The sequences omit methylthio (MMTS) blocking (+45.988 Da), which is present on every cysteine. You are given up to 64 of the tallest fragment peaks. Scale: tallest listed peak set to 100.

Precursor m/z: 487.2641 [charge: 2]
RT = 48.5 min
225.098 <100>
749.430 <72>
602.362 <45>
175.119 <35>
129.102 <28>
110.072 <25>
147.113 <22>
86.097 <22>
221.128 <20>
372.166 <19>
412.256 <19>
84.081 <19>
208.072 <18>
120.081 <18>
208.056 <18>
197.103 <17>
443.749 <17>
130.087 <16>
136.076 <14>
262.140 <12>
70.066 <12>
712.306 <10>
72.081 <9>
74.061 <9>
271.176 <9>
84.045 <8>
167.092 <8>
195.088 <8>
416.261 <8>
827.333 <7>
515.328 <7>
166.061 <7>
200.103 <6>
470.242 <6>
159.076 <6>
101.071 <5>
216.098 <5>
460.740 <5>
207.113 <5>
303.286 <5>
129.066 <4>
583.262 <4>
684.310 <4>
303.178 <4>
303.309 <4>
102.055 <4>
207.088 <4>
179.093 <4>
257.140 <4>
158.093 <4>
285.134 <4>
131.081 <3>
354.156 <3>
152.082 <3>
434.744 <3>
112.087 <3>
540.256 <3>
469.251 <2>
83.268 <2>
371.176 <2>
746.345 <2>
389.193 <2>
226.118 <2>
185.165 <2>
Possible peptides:
  SHFSVIGAR	0.99
Chemical formula: C43H68N14O12 | Calculated mass: 972.5141 Da | Error: -0.5 ppm | Bond coverage: 7 of 8 | Protein: Cyclin-G-associated kinase (Gak, Q99KY4) | Measured neutral mass: 972.514 Da
Interpreted peaks: {"imm V": 72.081, "imm L/I": 86.097, "internal GA-CO": 101.071, "imm H": 110.072, "imm R-NH3": 112.087, "imm F": 120.081, "internal GA": 129.066, "y1-NH3": 158.093, "y1": 175.119, "a2": 197.103, "b2-H2O": 207.088, "b2": 225.098, "internal HF-CO": 257.140, "internal HF": 285.134, "y3": 303.178, "b3-H2O": 354.156, "b3": 372.166, "y4": 416.261, "y8-H2O^2": 434.744, "y8^2": 443.749, "y5": 515.328, "b5-H2O": 540.256, "y6": 602.362, "y7": 749.430}

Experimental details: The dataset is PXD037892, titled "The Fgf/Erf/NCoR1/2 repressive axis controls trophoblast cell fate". The sample comes from Mus musculus. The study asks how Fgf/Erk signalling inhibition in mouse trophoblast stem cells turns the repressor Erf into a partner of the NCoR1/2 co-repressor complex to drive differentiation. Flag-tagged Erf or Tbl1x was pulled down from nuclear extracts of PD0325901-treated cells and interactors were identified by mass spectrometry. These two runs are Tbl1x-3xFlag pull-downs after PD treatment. Conditions of this sample: strain: TSGFP trophoblast stem cell line; material: trophoblast stem cells; genotype: Tbl1x-3xFlag overexpression; treatment: PD0325901; dose: 3 µM; extract: anti-FLAG co-immunoprecipitation of nuclear extract, on-bead digest; method: Q Exactive HF. Proteolysis: trypsin. Fragmented by HCD.